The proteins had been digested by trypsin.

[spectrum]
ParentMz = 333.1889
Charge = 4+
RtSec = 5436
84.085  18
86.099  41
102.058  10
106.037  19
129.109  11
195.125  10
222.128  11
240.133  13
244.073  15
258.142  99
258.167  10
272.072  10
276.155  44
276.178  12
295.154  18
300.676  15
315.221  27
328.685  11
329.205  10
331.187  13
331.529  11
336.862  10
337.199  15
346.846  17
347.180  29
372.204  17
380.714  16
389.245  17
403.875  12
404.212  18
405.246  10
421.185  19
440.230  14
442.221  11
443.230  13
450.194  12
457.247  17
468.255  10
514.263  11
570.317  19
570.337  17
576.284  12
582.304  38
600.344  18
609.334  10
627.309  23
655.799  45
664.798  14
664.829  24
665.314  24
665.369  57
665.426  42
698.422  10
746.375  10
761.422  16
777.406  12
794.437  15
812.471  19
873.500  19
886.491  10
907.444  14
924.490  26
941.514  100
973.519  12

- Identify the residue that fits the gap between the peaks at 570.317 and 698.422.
  Measured gap 128.105 versus residue mass 128.095: a match to lysine (K).

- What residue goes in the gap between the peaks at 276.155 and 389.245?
  Gap: 113.090 | Match: leucine or isoleucine (L/I) | Residue mass: 113.084

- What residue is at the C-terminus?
  Lysine, written K.

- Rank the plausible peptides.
  KAQEIKNELEK, probability 85% / none of these, probability 15%

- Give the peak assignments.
  276.16 = y2, 389.25 = y3, 195.13 = y3++, 380.71 = y6++, 873.50 = y7, 457.25 = b4, 570.32 = b5, 698.42 = b6, 812.47 = b7, 941.51 = b8, 258.14 = y2-H2O, 372.20 = y6-NH3++, 794.44 = b7-H2O, 924.49 = b8-NH3, 328.69 = prec-H2O++++, 86.10 = immonium L/I

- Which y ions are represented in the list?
  y2, y3, y6 and y7.

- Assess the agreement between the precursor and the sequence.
  The m/z calculates to 333.1898, so the error is -2.6 ppm.